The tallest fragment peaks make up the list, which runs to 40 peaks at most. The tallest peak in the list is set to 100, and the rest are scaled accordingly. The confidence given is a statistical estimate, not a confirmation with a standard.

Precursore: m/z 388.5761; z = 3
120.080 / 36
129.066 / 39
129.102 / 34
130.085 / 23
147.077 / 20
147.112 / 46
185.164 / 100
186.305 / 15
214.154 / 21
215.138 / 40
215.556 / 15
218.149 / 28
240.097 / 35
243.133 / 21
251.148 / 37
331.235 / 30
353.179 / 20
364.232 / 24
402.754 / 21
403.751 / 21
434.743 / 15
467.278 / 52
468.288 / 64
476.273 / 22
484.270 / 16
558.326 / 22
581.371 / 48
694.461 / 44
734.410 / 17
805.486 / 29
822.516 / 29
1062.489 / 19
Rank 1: VLEQLIHIAK
Est. probability: 0.99
PTMs: none
Chemical formula: C54H94N14O14
Calculated monoisotopic mass: 1162.7074 Da
Matched intensity: 65%
Precursor neutral mass: 1162.706 Da
Stretches of unproven order: V1-E3
Peak annotations: 147.112 [y1], 218.149 [y2], 331.235 [y3], 468.288 [y4], 581.371 [y5], 694.461 [y6], 822.516 [y7], 129.102 [y1-H2O], 130.085 [y1-NH3], 805.486 [y7-NH3], 467.278 [y8-H2O++], 185.164 [a2], 215.138 [internal LE-CO], 243.133 [internal LE], 251.148 [internal IH], 364.232 [internal LIH]

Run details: Taxon: Caenorhabditis elegans. Peptides were generated by digestion with trypsin. Note that the data were acquired on Orbitrap Exploris 480 with HCD fragmentation.